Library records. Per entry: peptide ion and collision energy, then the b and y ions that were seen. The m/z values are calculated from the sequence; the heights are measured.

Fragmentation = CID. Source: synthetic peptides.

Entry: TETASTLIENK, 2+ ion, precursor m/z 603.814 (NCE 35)
#1 231.098|27 "b2"
#2 261.156|11 "y2"
#3 332.145|9 "b3"
#4 359.211|2 "y6++"
#5 390.198|26 "y3"
#6 403.182|9 "b4"
#7 488.769|6 "y9++"
#8 490.214|4 "b5"
#9 503.282|25 "y4"
#10 591.262|3 "b6"
#11 616.366|13 "y5"
#12 704.346|9 "b7"
#13 717.414|14 "y6"
#14 804.446|31 "y7"
#15 817.430|15 "b8"
#16 875.483|21 "y8"
#17 946.473|6 "b9"
#18 976.531|100 "y9"
#19 1060.516|2 "b10"

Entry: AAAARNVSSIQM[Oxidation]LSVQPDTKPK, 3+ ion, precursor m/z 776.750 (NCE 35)
#1 244.166|6 "y2"
#2 372.261|3 "y3"
#3 441.257|6 "b5"
#4 456.761|6 "y8++"
#5 473.308|15 "y4"
#6 500.277|6 "y9++"
#7 535.291|6 "b11++"
#8 555.300|6 "b6"
#9 556.819|3 "y10++"
#10 588.335|6 "y5"
#11 608.809|36 "b12++"
#12 630.337|15 "y11++"
#13 654.368|18 "b7"
#14 665.351|12 "b13++"
#15 685.388|79 "y6"
#16 694.366|15 "y12++"
#17 708.867|27 "b14++"
#18 741.400|30 "b8"
#19 750.908|3 "y13++"
#20 758.401|100 "b15++"
#21 813.446|15 "y7"
#22 822.430|6 "b16++"
#23 828.432|18 "b9"
#24 837.940|9 "y15++"
#25 887.474|3 "y16++"
#26 912.515|24 "y8"
#27 941.516|33 "b10"
#28 944.496|3 "y17++"
#29 978.994|9 "b19++"
#30 999.547|39 "y9"
#31 1043.042|9 "b20++"
#32 1069.575|21 "b11"
#33 1091.568|6 "b21++"
#34 1112.631|12 "y10"
#35 1216.610|6 "b12"
#36 1259.666|6 "y11"
#37 1329.694|3 "b13"
#38 1515.795|6 "b15"
#39 1643.853|3 "b16"

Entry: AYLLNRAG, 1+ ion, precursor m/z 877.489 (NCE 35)
#1 303.178|7 "y3"
#2 348.192|18 "b3"
#3 417.220|9 "y4"
#4 461.276|7 "b4"
#5 530.305|10 "y5"
#6 575.319|5 "b5"
#7 643.389|12 "y6"
#8 731.420|100 "b6"
#9 802.457|32 "b7"
#10 806.452|2 "y7"

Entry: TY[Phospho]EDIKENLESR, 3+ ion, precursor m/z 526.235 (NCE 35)
#1 175.119|1 "y1"
#2 262.151|13 "y2"
#3 309.664|1 "y5++"
#4 345.085|18 "b2"
#5 374.185|1 "y6++"
#6 391.194|12 "y3"
#7 415.670|1 "b6++"
#8 438.233|9 "y7++"
#9 474.127|5 "b3"
#10 480.192|5 "b7++"
#11 494.775|100 "y8++"
#12 504.278|9 "y4"
#13 537.213|2 "b8++"
#14 552.288|5 "y9++"
#15 589.154|39 "b4"
#16 593.755|3 "b9++"
#17 616.810|39 "y10++"
#18 618.321|11 "y5"
#19 658.276|3 "b10++"
#20 702.238|7 "b5"
#21 738.324|15 "y11++"
#22 747.363|17 "y6"
#23 875.458|1 "y7"

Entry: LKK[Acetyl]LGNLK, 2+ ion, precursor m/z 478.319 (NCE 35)
#1 147.113|2 "y1"
#2 242.186|17 "b2"
#3 260.197|3 "y2"
#4 357.729|2 "y6++"
#5 374.240|2 "y3"
#6 405.266|1 "b7++"
#7 412.292|21 "b3"
#8 421.777|36 "y7++"
#9 431.261|21 "y4"
#10 525.376|9 "b4"
#11 544.345|34 "y5"
#12 582.397|1 "b5"
#13 696.440|5 "b6"
#14 714.451|100 "y6"
#15 809.524|12 "b7"
#16 842.546|2 "y7"

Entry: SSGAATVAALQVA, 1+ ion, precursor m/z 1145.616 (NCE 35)
#1 572.340|2 "y6"
#2 574.283|1 "b7"
#3 645.320|2 "b8"
#4 671.409|1 "y7"
#5 716.357|6 "b9"
#6 829.441|17 "b10"
#7 914.531|1 "y10"
#8 957.500|29 "b11"
#9 1056.568|100 "b12"
#10 1058.584|2 "y12"

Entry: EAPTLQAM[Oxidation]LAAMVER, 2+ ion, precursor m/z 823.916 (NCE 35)
#1 304.162|4 "y2"
#2 403.230|6 "y3"
#3 512.271|3 "b5"
#4 534.270|13 "y4"
#5 605.308|16 "y5"
#6 624.826|2 "y11++"
#7 640.330|3 "b6"
#8 675.349|1 "y12++"
#9 676.345|10 "y6"
#10 711.367|2 "b7"
#11 723.876|100 "y13++"
#12 759.394|2 "y14++"
#13 789.429|6 "y7"
#14 858.403|1 "b8"
#15 936.464|8 "y8"
#16 971.487|3 "b9"
#17 1007.501|21 "y9"
#18 1042.524|6 "b10"
#19 1113.561|4 "b11"
#20 1135.560|19 "y10"
#21 1244.601|2 "b12"
#22 1248.644|3 "y11"
#23 1343.670|2 "b13"
#24 1472.712|2 "b14"

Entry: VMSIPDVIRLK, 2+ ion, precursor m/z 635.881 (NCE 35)
#1 231.116|5 "b2"
#2 318.148|10 "b3"
#3 416.298|3 "y3"
#4 420.769|12 "y7++"
#5 431.232|3 "b4"
#6 477.311|4 "y8++"
#7 520.827|10 "y9++"
#8 529.382|4 "y4"
#9 586.347|6 "y10++"
#10 628.450|10 "y5"
#11 742.380|1 "b7"
#12 743.477|3 "y6"
#13 840.530|100 "y7"
#14 953.614|3 "y8"
#15 1011.566|1 "b9"
#16 1040.646|13 "y9"
#17 1124.650|2 "b10"

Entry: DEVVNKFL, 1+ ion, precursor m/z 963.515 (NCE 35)
#1 344.145|10 "b3"
#2 407.265|6 "y3"
#3 443.214|8 "b4"
#4 521.308|10 "y4"
#5 557.257|9 "b5"
#6 620.377|7 "y5"
#7 685.352|13 "b6"
#8 719.445|10 "y6"
#9 832.420|100 "b7"
#10 848.488|15 "y7"

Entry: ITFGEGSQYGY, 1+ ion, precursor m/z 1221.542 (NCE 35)
#1 402.166|5 "y3"
#2 530.225|9 "y4"
#3 548.271|5 "b5"
#4 605.293|9 "b6"
#5 617.257|5 "y5"
#6 674.278|16 "y6"
#7 692.325|8 "b7"
#8 803.321|14 "y7"
#9 820.384|46 "b8"
#10 860.342|54 "y8"
#11 983.447|100 "b9"
#12 1007.411|90 "y9"
#13 1040.468|45 "b10"
#14 1108.458|6 "y10"

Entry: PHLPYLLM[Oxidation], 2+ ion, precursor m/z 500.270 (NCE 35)
#1 166.053|43 "y1"
#2 235.119|29 "b2"
#3 279.137|75 "y2"
#4 348.203|18 "b3"
#5 361.205|3 "b6++"
#6 392.221|13 "y3"
#7 417.747|9 "b7++"
#8 445.256|4 "b4"
#9 555.285|5 "y4"
#10 608.319|17 "b5"
#11 652.337|40 "y5"
#12 721.403|100 "b6"
#13 765.422|4 "y6"
#14 834.487|94 "b7"

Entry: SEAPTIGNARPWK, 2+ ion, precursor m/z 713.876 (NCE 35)
#1 217.082|2 "b2"
#2 288.119|3 "b3"
#3 430.245|11 "y3"
#4 471.269|2 "y8++"
#5 486.219|1 "b5"
#6 521.793|4 "y9++"
#7 570.320|100 "y10++"
#8 586.346|5 "y4"
#9 599.304|5 "b6"
#10 605.838|95 "y11++"
#11 656.325|1 "b7"
#12 657.383|5 "y5"
#13 670.359|2 "y12++"
#14 771.426|6 "y6"
#15 828.448|49 "y7"
#16 841.405|1 "b9"
#17 941.532|10 "y8"
#18 997.506|18 "b10"
#19 1042.579|7 "y9"
#20 1139.632|17 "y10"
#21 1210.669|3 "y11"
#22 1280.638|4 "b12"